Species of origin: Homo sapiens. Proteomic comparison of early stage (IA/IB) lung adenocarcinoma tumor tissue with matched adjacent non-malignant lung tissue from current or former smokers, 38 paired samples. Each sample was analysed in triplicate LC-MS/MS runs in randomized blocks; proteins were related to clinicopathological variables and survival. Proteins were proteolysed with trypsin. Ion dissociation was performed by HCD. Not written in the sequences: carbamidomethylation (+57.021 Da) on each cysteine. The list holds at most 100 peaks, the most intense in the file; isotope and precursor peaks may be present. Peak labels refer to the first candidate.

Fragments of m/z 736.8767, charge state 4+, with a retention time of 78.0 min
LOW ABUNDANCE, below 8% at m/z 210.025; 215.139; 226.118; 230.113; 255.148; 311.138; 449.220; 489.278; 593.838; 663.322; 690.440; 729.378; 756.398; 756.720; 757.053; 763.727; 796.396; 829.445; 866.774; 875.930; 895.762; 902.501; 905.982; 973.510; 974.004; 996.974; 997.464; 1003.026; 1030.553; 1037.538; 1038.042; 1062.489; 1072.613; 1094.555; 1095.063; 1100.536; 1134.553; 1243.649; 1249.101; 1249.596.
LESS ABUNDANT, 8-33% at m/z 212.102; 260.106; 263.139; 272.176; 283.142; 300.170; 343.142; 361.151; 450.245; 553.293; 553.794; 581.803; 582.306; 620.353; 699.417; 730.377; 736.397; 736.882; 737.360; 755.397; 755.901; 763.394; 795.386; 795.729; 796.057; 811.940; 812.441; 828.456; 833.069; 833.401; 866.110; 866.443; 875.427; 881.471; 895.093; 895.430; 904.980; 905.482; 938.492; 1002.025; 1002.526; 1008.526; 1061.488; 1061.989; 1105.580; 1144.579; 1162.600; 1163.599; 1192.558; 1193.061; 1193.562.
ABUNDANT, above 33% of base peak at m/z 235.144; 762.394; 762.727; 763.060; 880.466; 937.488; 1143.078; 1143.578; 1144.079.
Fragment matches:
mz,ion
593.838,y10²⁺
755.397,y13²⁺ +HAD
811.940,y14²⁺ +I
904.980,y15²⁺ +W
973.510,y16²⁺ +H
1002.025,y17²⁺ +G
1037.538,y18²⁺ +A
1094.555,y19²⁺ +N
1143.078,y20²⁺ +P
762.394,y20³⁺
996.974,b18-H2O²⁺
1192.558,b21-NH3²⁺
1249.101,b22-NH3²⁺
343.142,int(MQT-H2O)
361.151,int(MQT)
755.901,y13²⁺+i
756.398,y13²⁺+2i
762.727,y20³⁺+i
763.060,y20³⁺+2i
763.394,y20³⁺+3i
812.441,y14²⁺+i
905.482,y15²⁺+i
905.982,y15²⁺+2i
974.004,y16²⁺+i
1002.526,y17²⁺+i
1003.026,y17²⁺+2i
1038.042,y18²⁺+i
1095.063,y19²⁺+i
1143.578,y20²⁺+i
1144.079,y20²⁺+2i
1144.579,y20²⁺+3i
1193.061,b21-NH3²⁺+i
1193.562,b21-NH3²⁺+2i
1249.596,b22-NH3²⁺+i
Call: AQMQTVPNAGHWIHADRPQDFIAAIR picked at isotope +1
How sure: probable, 90%
Competing matches: none in contention
Molecular formula: C130H199N41O36S
Matched intensity: 49%
Bonds covered: 9 of 25